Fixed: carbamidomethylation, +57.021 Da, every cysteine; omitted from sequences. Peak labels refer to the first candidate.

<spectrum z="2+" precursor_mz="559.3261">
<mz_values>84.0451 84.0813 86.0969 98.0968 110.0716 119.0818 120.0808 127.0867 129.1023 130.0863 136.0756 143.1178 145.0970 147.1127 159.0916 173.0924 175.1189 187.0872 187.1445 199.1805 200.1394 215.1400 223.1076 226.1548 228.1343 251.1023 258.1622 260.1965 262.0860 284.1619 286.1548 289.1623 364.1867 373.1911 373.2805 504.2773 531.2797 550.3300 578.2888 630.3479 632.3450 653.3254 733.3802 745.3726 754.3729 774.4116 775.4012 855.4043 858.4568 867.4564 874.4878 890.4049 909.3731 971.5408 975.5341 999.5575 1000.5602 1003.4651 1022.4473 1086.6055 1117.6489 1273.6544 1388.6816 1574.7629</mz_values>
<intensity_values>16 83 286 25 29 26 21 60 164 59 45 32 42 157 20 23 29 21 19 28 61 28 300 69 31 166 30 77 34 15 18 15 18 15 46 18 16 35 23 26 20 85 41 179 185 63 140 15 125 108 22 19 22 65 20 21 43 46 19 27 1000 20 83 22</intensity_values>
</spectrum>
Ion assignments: 147.1127 y1 +K; 260.1965 y2 +L; 373.2805 y3 +L; 531.2797 b5; 630.3479 b6 +V; 745.3726 b7 +D; 373.1911 b7 2+; 858.4568 b8 +L; 971.5408 b9 +L; 129.1023 y1-H2O; 130.0863 y1-NH3; 364.1867 b7-H2O 2+; 1117.6489 precursor; 84.0813 imm K-NH3; 86.0969 imm L/I
Possible peptides:
#1 KSSDIVDLLK (confident, 99%)
Chemical formula: C49H88N12O17
Theoretical neutral mass: 1116.6390 Da
Intensity explained: 50%
Bonds covered: 5 of 9
Observed mass: 1116.638 Da
Order not fixed by the main ion series: K1-I5

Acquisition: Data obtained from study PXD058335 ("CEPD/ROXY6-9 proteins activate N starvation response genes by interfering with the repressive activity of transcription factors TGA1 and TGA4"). Derived from Arabidopsis thaliana. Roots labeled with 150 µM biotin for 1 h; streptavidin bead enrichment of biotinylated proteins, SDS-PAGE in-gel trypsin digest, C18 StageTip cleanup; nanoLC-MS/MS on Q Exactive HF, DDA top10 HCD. Sample details: strain: Col-0; material: root; treatment: biotin 150 µM, 1 h; extract: streptavidin pull-down of biotinylated proteins. enzyme=trypsin. Spectrometer: Q Exactive HF. Processing: isotope clusters collapsed and converted to charge 1; other peaks left as measured.